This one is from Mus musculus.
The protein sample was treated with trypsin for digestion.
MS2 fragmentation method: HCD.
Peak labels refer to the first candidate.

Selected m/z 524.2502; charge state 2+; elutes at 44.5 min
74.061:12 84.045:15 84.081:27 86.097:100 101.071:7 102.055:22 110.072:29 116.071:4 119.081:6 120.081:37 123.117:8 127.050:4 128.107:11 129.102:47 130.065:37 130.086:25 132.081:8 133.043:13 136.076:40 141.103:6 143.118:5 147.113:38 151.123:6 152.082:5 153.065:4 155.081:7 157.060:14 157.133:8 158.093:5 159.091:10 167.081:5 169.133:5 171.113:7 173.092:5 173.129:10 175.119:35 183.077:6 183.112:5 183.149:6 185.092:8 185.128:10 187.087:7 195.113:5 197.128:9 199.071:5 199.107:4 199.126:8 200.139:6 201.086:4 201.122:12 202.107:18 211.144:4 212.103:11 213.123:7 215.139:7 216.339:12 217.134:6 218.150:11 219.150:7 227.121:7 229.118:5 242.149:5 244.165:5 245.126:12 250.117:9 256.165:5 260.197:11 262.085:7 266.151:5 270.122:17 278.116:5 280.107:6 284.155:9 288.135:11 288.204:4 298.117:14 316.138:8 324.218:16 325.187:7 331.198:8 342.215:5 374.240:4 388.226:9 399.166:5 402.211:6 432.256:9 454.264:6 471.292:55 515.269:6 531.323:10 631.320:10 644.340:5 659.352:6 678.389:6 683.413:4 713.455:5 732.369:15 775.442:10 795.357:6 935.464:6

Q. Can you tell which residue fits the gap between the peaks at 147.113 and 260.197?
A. Measured gap 113.084 versus residue mass 113.084: a match to leucine or isoleucine (L/I).

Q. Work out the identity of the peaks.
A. 147.113: y(1)+, 260.197: y(2)+, 374.240: y(3)+, 471.292: y(4)+, 631.320: y(5)+, 732.369: y(6)+, 129.102: y(1)-H2O+, 130.086: y(1)-NH3+, 454.264: y(4)-NH3+, 298.117: b(2)-H2O+, 399.166: b(3)-H2O+, 102.055: a(1)+, 288.135: a(2)+, 325.187: int. PNL, 74.061: T immonium, 84.045: E-H2O immonium, 84.081: K-NH3 immonium, 86.097: L/I immonium, 133.043: C(cam) immonium, 159.091: W immonium

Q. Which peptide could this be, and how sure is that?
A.
- EWTC[Carbamidomethyl]PNLK	0.99
Further peaks fit a co-eluting peptide: GSEPFVTGVR [z=2] - 175.119: y(1)+, 432.256: y(4)+, 531.323: y(5)+, 678.389: y(6)+, 775.442: y(7)+